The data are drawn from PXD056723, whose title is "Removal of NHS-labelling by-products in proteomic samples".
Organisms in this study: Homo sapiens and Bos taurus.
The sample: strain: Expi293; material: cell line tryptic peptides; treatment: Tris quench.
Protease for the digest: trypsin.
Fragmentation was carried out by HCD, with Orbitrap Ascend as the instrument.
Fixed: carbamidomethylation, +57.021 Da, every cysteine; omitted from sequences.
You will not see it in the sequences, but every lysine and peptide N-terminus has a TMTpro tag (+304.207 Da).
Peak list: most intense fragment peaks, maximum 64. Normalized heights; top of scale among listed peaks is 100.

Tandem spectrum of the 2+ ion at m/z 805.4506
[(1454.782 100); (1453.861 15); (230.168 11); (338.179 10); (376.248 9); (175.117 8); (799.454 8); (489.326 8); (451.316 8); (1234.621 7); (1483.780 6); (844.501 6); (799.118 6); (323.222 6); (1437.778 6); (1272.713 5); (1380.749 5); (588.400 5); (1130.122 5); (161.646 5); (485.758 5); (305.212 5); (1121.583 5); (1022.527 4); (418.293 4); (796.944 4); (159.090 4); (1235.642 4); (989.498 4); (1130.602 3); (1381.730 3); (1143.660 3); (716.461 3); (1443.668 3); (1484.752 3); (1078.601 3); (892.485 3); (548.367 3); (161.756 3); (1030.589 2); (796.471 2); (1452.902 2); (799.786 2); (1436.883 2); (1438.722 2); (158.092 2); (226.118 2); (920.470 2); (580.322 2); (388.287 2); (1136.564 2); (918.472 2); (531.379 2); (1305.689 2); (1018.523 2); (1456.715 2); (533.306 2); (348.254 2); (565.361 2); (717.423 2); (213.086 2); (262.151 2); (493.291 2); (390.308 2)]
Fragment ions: y1 175.12, y2 338.18, b1 376.25, b2 489.33, b3 588.40, b4 716.46, b6 1030.59, b8 1272.71, y1-NH3 158.09, a1 348.25, imm W 159.09, whole tag 305.21
Assignment: AIVQQWLEYR
Confidence: near certain
Mass error: -5.1 ppm | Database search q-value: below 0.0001 | Taxon: Homo sapiens | Order not fixed by the main ion series: Q5-W6, L7-E8